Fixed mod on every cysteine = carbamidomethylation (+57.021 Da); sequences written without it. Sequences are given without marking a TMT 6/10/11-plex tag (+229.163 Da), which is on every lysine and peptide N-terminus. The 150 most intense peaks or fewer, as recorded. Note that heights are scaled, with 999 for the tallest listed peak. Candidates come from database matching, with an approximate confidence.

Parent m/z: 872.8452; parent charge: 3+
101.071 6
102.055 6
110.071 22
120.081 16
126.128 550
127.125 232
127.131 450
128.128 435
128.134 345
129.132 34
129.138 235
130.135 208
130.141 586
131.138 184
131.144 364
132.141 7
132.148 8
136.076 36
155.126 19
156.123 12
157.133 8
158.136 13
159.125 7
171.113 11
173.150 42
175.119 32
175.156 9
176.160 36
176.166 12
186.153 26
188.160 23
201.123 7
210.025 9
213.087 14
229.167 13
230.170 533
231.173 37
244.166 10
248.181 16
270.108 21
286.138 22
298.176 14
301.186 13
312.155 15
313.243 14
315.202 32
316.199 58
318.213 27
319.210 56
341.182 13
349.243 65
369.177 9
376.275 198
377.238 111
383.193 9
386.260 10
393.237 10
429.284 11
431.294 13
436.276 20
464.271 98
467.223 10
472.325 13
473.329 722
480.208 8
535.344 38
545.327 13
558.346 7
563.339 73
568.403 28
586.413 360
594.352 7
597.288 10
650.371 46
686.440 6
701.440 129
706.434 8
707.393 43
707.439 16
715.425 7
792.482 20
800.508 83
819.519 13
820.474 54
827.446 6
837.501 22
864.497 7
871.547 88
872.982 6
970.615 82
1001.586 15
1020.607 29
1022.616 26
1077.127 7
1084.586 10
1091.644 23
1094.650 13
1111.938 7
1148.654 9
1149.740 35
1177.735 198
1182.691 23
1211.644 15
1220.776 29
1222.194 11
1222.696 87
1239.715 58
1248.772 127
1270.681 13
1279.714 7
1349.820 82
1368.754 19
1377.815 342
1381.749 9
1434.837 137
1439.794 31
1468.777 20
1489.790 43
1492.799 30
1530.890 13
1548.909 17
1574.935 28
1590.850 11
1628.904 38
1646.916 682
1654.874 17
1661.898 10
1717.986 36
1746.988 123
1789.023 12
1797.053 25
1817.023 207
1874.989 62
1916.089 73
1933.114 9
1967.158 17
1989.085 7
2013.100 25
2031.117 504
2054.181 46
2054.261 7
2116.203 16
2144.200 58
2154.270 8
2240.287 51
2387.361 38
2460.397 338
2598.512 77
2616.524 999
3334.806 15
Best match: FSVSGLKAEGPDVAVDLPK (99%)
PTMs: only the fixed ones | Chemical formula: C111[13C]12H201N24[15N]3O34 | Theoretical neutral mass: 2615.5143 Da | Protein's organism: Homo sapiens
Marked peaks: 102.055 imm. E, 120.081 imm. F, 126.128 reporter ion, 127.125 reporter ion, 127.131 reporter ion, 128.128 reporter ion, 128.134 reporter ion, 129.132 reporter ion, 129.138 reporter ion, 130.135 reporter ion, 130.141 reporter ion, 131.138 reporter ion, 131.144 reporter ion, 132.141 reporter ion isotope, 132.148 reporter ion isotope, 171.113 internal-GL, 213.087 internal-PD, 230.170 whole tag, 231.173 whole tag isotope, 270.108 internal-GPD, 286.138 internal-DVA, 312.155 internal-PDV, 349.243 a_1, 369.177 internal-GPDV, 376.275 y_1, 377.238 b_1, 383.193 internal-PDVA, 436.276 y_6 2+, 464.271 b_2, 473.329 y_2, 535.344 a_3, 545.327 b_3-H2O, 558.346 internal-KAE, 563.339 b_3, 568.403 y_3-H2O, 586.413 y_3, 597.288 internal-PDVAVD, 650.371 b_4, 701.440 y_4, 707.393 b_5, 792.482 a_6, 800.508 y_5, 820.474 b_6, 864.497 b_13-H2O 2+, 970.615 y_7, 1077.127 y_17 2+, 1149.740 a_7, 1177.735 b_7, 1182.691 y_9, 1220.776 a_8, 1222.696 y_10-NH3, 1239.715 y_10, 1248.772 b_8, 1349.820 a_9, 1368.754 y_11, 1377.815 b_9, 1434.837 b_10, 1439.794 y_12, 1628.904 b_12-H2O, 1646.916 b_12, 1789.023 a_14, 1797.053 y_13, 1817.023 b_14, 1916.089 b_15, 1967.158 y_15, 2013.100 b_16-H2O, 2031.117 b_16, 2054.181 y_16, 2116.203 a_17, 2144.200 b_17, 2240.287 y_18, 2616.524 precursor

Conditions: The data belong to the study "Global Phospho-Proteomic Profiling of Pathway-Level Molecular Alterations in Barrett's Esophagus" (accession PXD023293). Species sampled: Homo sapiens. The sample: material: esophageal biopsy; multiplexed: Barrett's esophagus, paired adjacent normal and non-Barrett's control biopsies. enzyme=trypsin. Data acquired on Q Exactive HF-X. Peaks come from MaxQuant's processed lists, in which most multiply charged fragments are given as 1+.